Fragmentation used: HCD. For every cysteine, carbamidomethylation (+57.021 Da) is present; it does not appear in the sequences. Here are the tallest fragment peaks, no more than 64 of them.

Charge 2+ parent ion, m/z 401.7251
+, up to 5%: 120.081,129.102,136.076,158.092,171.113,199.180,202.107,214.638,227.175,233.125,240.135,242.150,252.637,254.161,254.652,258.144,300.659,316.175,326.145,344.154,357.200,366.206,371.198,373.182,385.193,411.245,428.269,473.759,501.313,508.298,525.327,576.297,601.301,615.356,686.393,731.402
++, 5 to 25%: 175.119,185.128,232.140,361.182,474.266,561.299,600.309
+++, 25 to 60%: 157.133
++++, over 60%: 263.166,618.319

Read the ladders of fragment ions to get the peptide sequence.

Precursor: m/z 401.7251; charge: 2+; neutral mass: 801.436 Da.

The y series is read from the C-terminus and starts from water plus a proton (19.018):
y1 175.119: +156.101 = R
y2 232.140: +57.021 = G
y3 361.182: +129.042 = E
y4 474.266: +113.084 = L/I
y5 561.299: +87.033 = S
y6 618.319: +57.020 = G
y7 731.402: +113.083 = L/I
Subtract the last y ion from the whole peptide (MH+): 71.04 = A

b ladder (N-terminus first), start = proton (1.007):
b2 185.128: +184.121 = a gap, perhaps A + L/I
b3 242.150: +57.022 = G

The matched peptide reads ALGSIEGR and has a calculated mass of 801.434 Da. Telling L from I takes more than these masses.

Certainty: 0.99
Fragment annotation: [(175.119, "y1 +R"), (232.140, "y2 +G"), (361.182, "y3 +E"), (474.266, "y4 +I"), (561.299, "y5 +S"), (618.319, "y6 +G"), (731.402, "y7 +L"), (366.206, "y7^2"), (185.128, "b2 +AL"), (242.150, "b3 +G"), (158.092, "y1-NH3"), (344.154, "y3-NH3"), (600.309, "y6-H2O"), (300.659, "y6-H2O^2"), (357.200, "y7-H2O^2"), (157.133, "a2"), (171.113, "internal LG"), (240.135, "internal LGS-H2O"), (258.144, "internal LGS")]